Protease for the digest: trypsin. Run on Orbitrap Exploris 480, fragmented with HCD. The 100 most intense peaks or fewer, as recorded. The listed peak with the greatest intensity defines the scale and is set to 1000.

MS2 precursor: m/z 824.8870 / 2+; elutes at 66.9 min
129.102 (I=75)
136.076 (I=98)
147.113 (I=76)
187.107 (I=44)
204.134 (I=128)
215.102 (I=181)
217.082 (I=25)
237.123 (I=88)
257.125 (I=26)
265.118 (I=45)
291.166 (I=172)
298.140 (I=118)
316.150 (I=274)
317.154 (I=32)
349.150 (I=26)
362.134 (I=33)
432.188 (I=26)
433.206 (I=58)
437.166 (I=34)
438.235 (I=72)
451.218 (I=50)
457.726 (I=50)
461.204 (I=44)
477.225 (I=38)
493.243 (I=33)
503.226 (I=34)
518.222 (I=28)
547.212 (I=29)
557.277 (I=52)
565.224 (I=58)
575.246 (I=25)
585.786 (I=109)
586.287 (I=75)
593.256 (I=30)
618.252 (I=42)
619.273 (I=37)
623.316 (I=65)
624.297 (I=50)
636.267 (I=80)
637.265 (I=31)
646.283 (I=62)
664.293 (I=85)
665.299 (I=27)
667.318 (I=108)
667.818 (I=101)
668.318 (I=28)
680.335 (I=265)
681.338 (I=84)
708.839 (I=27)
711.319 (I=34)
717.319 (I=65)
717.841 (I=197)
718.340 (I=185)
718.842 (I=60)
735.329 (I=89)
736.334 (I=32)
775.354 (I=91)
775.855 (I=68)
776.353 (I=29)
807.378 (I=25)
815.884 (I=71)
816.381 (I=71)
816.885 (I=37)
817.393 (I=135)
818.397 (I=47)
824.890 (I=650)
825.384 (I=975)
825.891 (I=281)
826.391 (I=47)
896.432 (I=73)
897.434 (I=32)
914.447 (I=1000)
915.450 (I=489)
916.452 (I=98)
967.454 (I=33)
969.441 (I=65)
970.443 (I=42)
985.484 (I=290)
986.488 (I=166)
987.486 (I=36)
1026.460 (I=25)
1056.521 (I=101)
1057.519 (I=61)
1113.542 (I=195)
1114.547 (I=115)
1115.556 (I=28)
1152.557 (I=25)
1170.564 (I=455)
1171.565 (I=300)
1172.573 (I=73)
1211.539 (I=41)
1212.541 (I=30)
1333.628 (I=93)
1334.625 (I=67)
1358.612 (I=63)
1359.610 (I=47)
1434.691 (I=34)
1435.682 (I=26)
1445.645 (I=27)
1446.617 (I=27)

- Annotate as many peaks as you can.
  - y(10), 914.45
- p++ isotope, 825.38
- p++, 824.89
- y(10) isotope, 915.45
- y(14), 1170.56
- y(14) isotope, 1171.57
- y(11), 985.48
- p++ 2nd isotope, 825.89
- b(3), 316.15
- y(8), 680.34
- y(16)++, 717.84
- y(13), 1113.54
- y(16)++ isotope, 718.34
- b(2), 215.10
- y(3), 291.17
- y(11) isotope, 986.49
- y(9), 817.39
- y(2), 204.13
- b(3)-H2O, 298.14
- y(13) isotope, 1114.55
- y(14)++, 585.79
- y(15)++, 667.32
- y(15)++ isotope, 667.82
- y(12), 1056.52
- Y immonium, 136.08
- y(10) 2nd isotope, 916.45
- y(15), 1333.63
- y(17)++, 775.35
- b(8), 735.33
- internal TY-CO, 237.12
- b(7), 664.29
- y(8) isotope, 681.34
- y(1), 147.11
- y(14)++ isotope, 586.29
- y(1)-H2O, 129.10
- y(10)-H2O, 896.43
- y(14) 2nd isotope, 1172.57
- y(4), 438.24
- p-H2O++, 815.88
- p-H2O++ isotope, 816.38
- y(17)++ isotope, 775.86
- y(15) isotope, 1334.63
- b(10), 969.44
- y(7), 623.32
- b(8)-H2O, 717.32
- b(15), 1358.61
- b(7)-H2O, 646.28
- y(12) isotope, 1057.52
- y(16)++ 2nd isotope, 718.84
- y(13)++, 557.28
- y(10)++, 457.73
- b(15) isotope, 1359.61
- y(9) isotope, 818.40
- p++ 3rd isotope, 826.39
- internal TY, 265.12
- b(4)-H2O, 461.20
- a(2), 187.11
- b(10) isotope, 970.44
- b(14), 1211.54
- p-H2O++ 2nd isotope, 816.89
- y(11) 2nd isotope, 987.49
- internal DTYG, 437.17
- y(11)++, 493.24
- y(10)-H2O isotope, 897.43
- b(8) isotope, 736.33
- b(3) isotope, 317.15
- b(14) isotope, 1212.54
- b(6), 593.26
- y(17)++ 2nd isotope, 776.35
- y(15)++ 2nd isotope, 668.32
- b(5)-H2O, 518.22
- y(13) 2nd isotope, 1115.56
- b(16), 1445.65
- y(16)-H2O++, 708.84
- b(7) isotope, 665.30
- internal GGAA, 257.13
- internal YGGA, 349.15
- b(11), 1026.46
- internal DT, 217.08
- y(14)-H2O, 1152.56
- b(6)-H2O, 575.25

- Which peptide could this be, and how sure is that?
  VDTYGGAAPHGGGAFSGK (99%)

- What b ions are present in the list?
  b2, b3, b6, b7, b8, b10, b11, b14, b15 and b16.

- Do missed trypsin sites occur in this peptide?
  No site was missed.